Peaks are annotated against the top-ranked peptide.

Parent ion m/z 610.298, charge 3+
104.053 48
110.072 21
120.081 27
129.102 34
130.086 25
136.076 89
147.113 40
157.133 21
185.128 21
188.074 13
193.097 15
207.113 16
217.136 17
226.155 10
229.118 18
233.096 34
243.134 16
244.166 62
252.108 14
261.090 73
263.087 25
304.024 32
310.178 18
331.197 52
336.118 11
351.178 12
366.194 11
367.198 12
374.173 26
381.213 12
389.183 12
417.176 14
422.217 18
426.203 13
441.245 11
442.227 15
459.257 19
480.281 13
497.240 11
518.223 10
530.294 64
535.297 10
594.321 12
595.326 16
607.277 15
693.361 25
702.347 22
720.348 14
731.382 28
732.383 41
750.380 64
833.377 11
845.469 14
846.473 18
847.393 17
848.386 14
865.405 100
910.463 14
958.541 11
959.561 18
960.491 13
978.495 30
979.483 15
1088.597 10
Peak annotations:
- y1, 147.11
- y2, 244.17
- y3, 331.20
- y4, 459.26
- y5, 530.29
- y6, 693.36
- y7, 750.38
- y8, 865.41
- y9, 978.50
- b2, 185.13
- b7, 720.35
- y1-H2O, 129.10
- y1-NH3, 130.09
- y2-H2O, 226.16
- y4-H2O, 441.25
- y4-NH3, 442.23
- y8-H2O, 847.39
- y8-NH3, 848.39
- b7-H2O, 702.35
- b8-H2O, 833.38
- a2, 157.13
- LD internal, 229.12
- EM-CO internal, 233.10
- EM internal, 261.09
- DGY internal, 336.12
- EML internal, 374.17
- immonium M, 104.05
- immonium F, 120.08
- immonium Y, 136.08
Best match: IATSFAEMLDGYAQSPK
Confidence: 99%
Competing matches: none in contention
Mods: none
Elemental formula: C81H125N19O27S
Bond coverage: 11 of 16
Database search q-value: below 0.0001
Protein's organism: Helicobacter cinaedi
Order not shown by the fragments: I1-A2, T3-E7

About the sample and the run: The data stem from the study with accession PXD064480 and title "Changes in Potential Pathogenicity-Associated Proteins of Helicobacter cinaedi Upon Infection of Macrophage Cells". The sample analysed here came from Helicobacter cinaedi CCUG 18818 = ATCC BAA-847. Sample conditions: strain: ATCC BAA-847. The digesting enzyme was trypsin. Instrument used: Q Exactive HF.